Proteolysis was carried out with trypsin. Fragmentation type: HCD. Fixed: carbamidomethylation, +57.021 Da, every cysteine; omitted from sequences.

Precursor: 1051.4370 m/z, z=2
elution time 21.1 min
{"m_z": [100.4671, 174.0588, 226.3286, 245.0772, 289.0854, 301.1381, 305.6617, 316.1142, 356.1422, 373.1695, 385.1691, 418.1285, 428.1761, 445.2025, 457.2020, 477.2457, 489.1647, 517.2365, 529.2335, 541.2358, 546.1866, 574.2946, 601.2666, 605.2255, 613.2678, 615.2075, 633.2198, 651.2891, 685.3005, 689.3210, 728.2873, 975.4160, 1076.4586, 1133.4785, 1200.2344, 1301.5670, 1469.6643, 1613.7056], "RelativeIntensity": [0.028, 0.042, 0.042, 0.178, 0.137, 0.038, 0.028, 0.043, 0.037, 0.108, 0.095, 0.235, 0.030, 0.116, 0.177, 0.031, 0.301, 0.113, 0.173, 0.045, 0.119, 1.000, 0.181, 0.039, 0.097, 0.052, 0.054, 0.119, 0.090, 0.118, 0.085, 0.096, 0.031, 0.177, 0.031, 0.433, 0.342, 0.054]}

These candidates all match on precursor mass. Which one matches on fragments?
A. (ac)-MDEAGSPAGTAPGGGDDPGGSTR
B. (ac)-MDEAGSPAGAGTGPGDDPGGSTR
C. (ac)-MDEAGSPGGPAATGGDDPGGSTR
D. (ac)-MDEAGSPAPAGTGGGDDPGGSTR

Final answer: D, (ac)-MDEAGSPAPAGTGGGDDPGGSTR.

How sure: very high, 99%
Identified fragments: b1 at 174.0588; int DE at 245.0772; b2 at 289.0854; int DEA at 316.1142; b3 at 418.1285; y5 at 477.2457; b4 at 489.1647; b5 at 546.1866; y6 at 574.2946; a6 at 605.2255; b6-H2O at 615.2075; b6 at 633.2198; y15(2+) at 651.2891; y7 at 689.3210; y11 at 975.4160; y12 at 1076.4586; y13 at 1133.4785; y15 at 1301.5670; y17 at 1469.6643; y19 at 1613.7056